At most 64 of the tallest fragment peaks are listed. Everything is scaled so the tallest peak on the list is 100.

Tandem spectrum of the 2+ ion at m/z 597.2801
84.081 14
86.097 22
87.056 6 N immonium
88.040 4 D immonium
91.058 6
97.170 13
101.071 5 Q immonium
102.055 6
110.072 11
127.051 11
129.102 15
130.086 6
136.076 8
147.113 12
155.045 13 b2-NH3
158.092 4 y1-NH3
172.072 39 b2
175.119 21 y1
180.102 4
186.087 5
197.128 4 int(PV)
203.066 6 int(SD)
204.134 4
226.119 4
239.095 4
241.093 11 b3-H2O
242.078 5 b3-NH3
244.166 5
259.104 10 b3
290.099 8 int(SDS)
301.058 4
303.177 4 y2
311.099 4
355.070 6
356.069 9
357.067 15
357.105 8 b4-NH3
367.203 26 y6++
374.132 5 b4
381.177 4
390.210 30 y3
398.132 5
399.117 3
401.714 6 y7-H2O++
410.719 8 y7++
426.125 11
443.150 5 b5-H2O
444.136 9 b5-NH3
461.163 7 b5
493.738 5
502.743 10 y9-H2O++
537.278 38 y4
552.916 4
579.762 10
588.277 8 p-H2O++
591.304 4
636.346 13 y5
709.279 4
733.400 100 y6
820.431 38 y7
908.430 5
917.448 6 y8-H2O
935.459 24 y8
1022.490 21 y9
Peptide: GNSDSPVFSQR (99%)
PTMs: none | Share of listed intensity explained: 68% | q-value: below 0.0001 | Measured neutral mass: 1192.546 Da | Residues whose order the peaks leave open: G1-N2

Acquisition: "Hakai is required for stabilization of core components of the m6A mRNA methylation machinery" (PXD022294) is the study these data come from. Taxon: Drosophila melanogaster. Experimental condition: strain: S2R+; material: cells; genotype: control knockdown (lacZ dsRNA). Cleavage enzyme: trypsin. Acquisition: HCD on Q Exactive Plus.